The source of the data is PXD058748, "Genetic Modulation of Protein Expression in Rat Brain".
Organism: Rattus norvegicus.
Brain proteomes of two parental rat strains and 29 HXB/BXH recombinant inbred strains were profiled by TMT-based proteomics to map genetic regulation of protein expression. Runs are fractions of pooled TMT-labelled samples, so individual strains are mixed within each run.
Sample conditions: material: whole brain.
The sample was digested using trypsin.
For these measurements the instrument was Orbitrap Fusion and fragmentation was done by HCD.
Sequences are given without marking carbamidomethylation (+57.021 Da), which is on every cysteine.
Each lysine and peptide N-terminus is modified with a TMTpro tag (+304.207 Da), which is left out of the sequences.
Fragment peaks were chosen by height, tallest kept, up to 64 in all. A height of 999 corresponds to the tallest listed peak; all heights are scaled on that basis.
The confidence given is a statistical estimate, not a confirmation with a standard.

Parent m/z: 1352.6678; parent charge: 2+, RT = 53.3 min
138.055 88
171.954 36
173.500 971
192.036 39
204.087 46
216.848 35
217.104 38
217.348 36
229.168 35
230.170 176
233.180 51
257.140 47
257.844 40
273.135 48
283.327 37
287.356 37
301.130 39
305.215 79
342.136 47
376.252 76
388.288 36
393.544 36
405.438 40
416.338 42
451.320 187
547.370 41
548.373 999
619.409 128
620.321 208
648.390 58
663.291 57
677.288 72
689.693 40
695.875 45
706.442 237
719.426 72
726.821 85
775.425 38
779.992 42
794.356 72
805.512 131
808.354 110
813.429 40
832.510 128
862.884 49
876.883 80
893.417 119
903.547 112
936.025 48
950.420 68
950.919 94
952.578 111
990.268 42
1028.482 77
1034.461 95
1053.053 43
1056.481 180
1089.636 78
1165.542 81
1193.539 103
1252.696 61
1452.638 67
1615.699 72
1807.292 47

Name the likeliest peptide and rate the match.
AEDSGEYHCVYHFVSAPK - almost certain, 99%

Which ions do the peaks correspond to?
y(1) 451.320, y(2) 548.373, y(3) 619.409, y(4) 706.442, y(5) 805.512, y(6) 952.578, y(7) 1089.636, y(8) 1252.696, b(1) 376.252, b(3) 620.321, b(6) 893.417, b(7) 1056.481, b(8) 1193.539, b(9)++ 677.288, b(10) 1452.638, b(10)++ 726.821, b(11) 1615.699, b(11)++ 808.354, b(12)++ 876.883, b(13)++ 950.420, b(15)-H2O++ 1034.461, a(7) 1028.482, a(8) 1165.542, int(YH-CO) 273.135, int(YH) 301.130, intact tag 305.215, b(13)++ iso1 950.919